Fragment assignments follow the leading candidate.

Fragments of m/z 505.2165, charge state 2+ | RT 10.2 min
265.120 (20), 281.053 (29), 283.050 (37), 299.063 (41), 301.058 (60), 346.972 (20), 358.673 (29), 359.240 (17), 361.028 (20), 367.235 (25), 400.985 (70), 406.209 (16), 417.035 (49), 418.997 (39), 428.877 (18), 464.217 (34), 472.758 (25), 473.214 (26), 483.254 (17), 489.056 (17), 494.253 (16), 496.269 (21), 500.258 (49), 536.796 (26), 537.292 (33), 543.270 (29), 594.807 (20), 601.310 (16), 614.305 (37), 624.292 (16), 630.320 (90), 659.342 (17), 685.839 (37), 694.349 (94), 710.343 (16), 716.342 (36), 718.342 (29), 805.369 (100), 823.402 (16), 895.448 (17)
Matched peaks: 359.240: y3, 473.214: parent-CH4SO^2+, 718.342: y6, 805.369: y7
Leading candidate: GM(ox)SDEDLAR (0.90)
Molecular formula: C38H64N12O18S
Mass error: +0.2 ppm
Explained intensity: 13%
Cleavages seen: 3 of 8
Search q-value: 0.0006
Protein: RNA methyltransferase, TrmH family (MXAN_2082, Q1DAL2)
Protein positions: 121-129
Protein's organism: Myxococcus xanthus

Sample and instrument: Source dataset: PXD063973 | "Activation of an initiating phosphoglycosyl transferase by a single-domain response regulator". Source organism: Myxococcus xanthus DK 1622. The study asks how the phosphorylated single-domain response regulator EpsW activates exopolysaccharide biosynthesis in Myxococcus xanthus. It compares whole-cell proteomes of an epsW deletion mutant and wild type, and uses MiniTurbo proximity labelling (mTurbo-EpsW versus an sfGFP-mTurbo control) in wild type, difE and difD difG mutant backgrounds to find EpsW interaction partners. The digest was prepared with trypsin. Acquisition details: instrument Orbitrap Exploris 480, fragmentation HCD.